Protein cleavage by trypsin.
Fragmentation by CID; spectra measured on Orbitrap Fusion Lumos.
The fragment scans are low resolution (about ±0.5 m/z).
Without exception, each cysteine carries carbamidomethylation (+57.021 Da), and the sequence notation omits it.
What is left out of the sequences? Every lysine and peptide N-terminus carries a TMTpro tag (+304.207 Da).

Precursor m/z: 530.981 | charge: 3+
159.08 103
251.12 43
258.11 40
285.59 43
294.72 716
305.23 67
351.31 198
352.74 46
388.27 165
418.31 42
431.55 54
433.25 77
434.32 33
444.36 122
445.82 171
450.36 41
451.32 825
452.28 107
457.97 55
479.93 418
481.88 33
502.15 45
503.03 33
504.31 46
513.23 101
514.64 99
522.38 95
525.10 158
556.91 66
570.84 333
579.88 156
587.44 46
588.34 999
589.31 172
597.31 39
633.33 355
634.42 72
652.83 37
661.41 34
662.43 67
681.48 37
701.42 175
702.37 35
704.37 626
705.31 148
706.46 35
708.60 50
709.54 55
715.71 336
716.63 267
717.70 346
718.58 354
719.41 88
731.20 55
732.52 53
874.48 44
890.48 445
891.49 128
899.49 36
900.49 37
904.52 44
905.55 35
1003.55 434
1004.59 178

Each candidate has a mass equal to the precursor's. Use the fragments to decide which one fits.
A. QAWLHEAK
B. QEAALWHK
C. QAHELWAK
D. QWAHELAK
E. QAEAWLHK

Which one? E, QAEAWLHK.

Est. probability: 99%
What each peak is:
y1 +K 451.32
y2 +H 588.34
y2++ 294.72
y3 +L 701.42
y3++ 351.31
y4++ +W 444.36
y5++ +A 479.93
y7++ +AE 579.88
b2 +QA 504.31
b3 +E 633.33
b4 +A 704.37
b4++ 352.74
b5 +W 890.48
b5++ 445.82
b6 +L 1003.55
b7++ +H 570.84
p-H2O+++ 525.10
immonium W 159.08
y1 M+1 452.28
y2 M+1 589.31
b3 M+1 634.42
y3 M+1 702.37
b4 M+1 705.31
b5 M+1 891.49
b6 M+1 1004.59